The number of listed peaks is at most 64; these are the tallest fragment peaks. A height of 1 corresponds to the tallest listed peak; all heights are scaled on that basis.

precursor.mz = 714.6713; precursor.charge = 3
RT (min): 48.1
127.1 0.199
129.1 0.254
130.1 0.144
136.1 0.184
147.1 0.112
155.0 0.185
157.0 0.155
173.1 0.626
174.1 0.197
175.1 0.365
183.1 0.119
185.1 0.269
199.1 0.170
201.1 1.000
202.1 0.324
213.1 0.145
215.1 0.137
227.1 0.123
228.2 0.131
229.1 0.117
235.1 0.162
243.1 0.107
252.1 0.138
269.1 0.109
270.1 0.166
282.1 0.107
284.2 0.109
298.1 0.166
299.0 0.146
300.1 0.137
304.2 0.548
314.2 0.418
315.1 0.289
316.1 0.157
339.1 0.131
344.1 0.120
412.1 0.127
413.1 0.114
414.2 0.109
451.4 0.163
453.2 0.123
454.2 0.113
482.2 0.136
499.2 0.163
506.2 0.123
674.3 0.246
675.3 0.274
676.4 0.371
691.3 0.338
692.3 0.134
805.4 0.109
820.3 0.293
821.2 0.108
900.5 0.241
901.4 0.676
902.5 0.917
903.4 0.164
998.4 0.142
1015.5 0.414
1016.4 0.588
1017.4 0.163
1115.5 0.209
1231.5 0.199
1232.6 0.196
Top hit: NSLDDLVGPPSNLEGQSDER (90%)
Molecular formula: C87H140N26O37 | Explained intensity: 16% | Backbone bonds with an ion: 6 of 19 | Organism: Homo sapiens | Order not shown by the fragments: N1-P9, P10-L13, G15-Q16, S17-D18
Peak identities: [(175.1, "y1"), (304.2, "y2"), (506.2, "y4"), (691.3, "y6"), (820.3, "y7"), (1231.5, "y11"), (298.1, "b3-NH3"), (412.1, "b4-H2O"), (692.3, "y6 iso1"), (821.2, "y7 iso1")]

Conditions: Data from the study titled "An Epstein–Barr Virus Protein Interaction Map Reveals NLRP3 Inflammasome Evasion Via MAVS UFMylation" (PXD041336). This one is from Homo sapiens. Conditions of this sample: strain: P3HR-1 ZHT/RHT (Burkitt lymphoma B cell line, type II EBV); material: cells; genotype: doxycycline-inducible HA-tagged EBV ORF; treatment: lytic induction (4-hydroxytamoxifen 400 nM and sodium butyrate 500 µM) plus doxycycline 5 µg/ml bait induction; time: 24 h lytic induction, 15 h doxycycline; medium: RPMI-1640 with 10% FBS; extract: anti-HA affinity purification, HA peptide elution. Cleavage enzyme: trypsin. Instrument used: Orbitrap Fusion Lumos. Fragmentation used: HCD. Fragments were measured at unit resolution, so match them within 0.5 m/z.